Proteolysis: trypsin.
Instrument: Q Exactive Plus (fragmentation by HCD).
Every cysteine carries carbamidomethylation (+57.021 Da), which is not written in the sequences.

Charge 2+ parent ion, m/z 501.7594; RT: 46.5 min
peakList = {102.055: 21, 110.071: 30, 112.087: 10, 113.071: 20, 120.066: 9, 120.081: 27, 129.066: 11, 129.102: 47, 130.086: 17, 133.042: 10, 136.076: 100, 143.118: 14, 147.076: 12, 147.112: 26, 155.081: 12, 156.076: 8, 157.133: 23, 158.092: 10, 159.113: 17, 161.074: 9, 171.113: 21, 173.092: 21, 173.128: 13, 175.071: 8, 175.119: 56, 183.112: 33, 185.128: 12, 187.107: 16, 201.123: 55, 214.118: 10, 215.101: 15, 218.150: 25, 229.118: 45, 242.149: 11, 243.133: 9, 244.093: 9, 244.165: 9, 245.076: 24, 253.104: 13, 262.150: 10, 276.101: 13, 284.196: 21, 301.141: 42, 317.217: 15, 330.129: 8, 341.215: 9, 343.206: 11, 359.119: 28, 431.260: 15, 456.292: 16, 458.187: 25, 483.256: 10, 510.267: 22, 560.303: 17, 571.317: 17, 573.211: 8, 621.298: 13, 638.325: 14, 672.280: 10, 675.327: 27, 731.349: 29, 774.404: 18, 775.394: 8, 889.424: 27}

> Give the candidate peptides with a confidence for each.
{"IDVDENVAK": 0.99}

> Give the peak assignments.
147.112 = y1 | 218.150 = y2 | 317.217 = y3 | 431.260 = y4 | 560.303 = y5 | 675.327 = y6 | 774.404 = y7 | 889.424 = y8 | 229.118 = b2 | 129.102 = y1-H2O | 130.086 = y1-NH3 | 201.123 = a2 | 330.129 = int(DVD) | 359.119 = int(DEN) | 458.187 = int(VDEN) | 102.055 = imm(E)